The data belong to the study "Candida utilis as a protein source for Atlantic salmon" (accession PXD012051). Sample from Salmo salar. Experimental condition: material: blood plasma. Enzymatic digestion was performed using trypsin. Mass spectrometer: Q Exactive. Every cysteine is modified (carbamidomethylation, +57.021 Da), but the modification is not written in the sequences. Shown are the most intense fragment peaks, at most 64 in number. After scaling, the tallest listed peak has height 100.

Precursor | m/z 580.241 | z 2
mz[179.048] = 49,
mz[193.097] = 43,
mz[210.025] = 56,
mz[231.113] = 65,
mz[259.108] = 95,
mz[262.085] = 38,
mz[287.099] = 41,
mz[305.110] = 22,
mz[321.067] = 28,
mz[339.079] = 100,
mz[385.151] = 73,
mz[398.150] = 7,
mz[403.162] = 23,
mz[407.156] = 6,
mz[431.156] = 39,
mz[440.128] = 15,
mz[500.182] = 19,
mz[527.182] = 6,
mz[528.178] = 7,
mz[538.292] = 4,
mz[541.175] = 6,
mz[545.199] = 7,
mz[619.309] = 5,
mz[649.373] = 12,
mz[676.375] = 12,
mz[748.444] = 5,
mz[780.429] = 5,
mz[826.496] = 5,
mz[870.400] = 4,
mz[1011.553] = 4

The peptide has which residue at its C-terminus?
Cysteine (C)

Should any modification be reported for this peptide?
No, nothing to report.

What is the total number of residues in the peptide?
Residues: 10.

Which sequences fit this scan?
GYGEVLTTCC [99%]

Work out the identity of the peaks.
339.079 (y2), 179.048 (y1), 193.097 (a2), 321.067 (y2-H2O), 440.128 (y3), 407.156 (b4), 541.175 (y4), 619.309 (b6)

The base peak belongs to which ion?
The ion at m/z 339.079 is y2, corresponding to the last 2 residues (CC), charge 1+.